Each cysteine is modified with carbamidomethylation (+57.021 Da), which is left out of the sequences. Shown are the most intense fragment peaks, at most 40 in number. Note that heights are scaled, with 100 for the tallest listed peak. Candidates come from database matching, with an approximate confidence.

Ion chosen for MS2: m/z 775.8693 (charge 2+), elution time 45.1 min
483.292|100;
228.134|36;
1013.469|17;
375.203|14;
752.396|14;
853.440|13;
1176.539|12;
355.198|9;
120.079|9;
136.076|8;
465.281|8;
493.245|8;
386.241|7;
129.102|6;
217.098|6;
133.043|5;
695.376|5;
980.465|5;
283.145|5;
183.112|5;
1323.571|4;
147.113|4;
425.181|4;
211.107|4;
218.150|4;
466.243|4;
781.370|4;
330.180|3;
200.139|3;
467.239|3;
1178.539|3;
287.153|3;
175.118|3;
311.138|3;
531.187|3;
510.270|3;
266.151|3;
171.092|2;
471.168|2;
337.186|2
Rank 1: LNFYCTGPDPPAAK
Posterior probability: 99%
Lower-ranked matches: nothing close
Modified residues: only the fixed ones; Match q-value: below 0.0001; From protein: Mandelate racemase/muconate lactonizing enzyme C-terminal domain-containing protein (SMACR_05851, A0A8S8ZH82); Protein's organism: Sordaria macrospora; Observed mass: 1549.724 Da; Stretches of unproven order: L1-N2, P8-D9, P11-A12
Labelled peaks:
483.292|100 y5;
228.134|36 b2;
1013.469|17 y10;
375.203|14 b3;
752.396|14 y8;
853.440|13 y9;
1176.539|12 y11;
355.198|9 unassigned;
120.079|9 F immonium;
136.076|8 Y immonium;
465.281|8 unassigned;
493.245|8 unassigned;
386.241|7 y4;
129.102|6 y1-H2O;
217.098|6 unassigned;
133.043|5 C(cam) immonium;
695.376|5 y7;
980.465|5 unassigned;
283.145|5 internal-FY-CO;
183.112|5 unassigned;
1323.571|4 unassigned;
147.113|4 y1;
425.181|4 internal-NFY;
211.107|4 b2-NH3;
218.150|4 y2;
466.243|4 unassigned;
781.370|4 unassigned;
330.180|3 unassigned;
200.139|3 a2;
467.239|3 unassigned;
1178.539|3 unassigned;
287.153|3 unassigned;
175.118|3 unassigned;
311.138|3 internal-FY;
531.187|3 unassigned;
510.270|3 unassigned;
266.151|3 internal-PPA;
171.092|2 unassigned;
471.168|2 internal-FYC;
337.186|2 internal-PPAA

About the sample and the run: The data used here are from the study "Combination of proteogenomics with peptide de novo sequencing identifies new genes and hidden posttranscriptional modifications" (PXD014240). The sample was obtained from Sordaria macrospora. Protein digestion was performed with trypsin.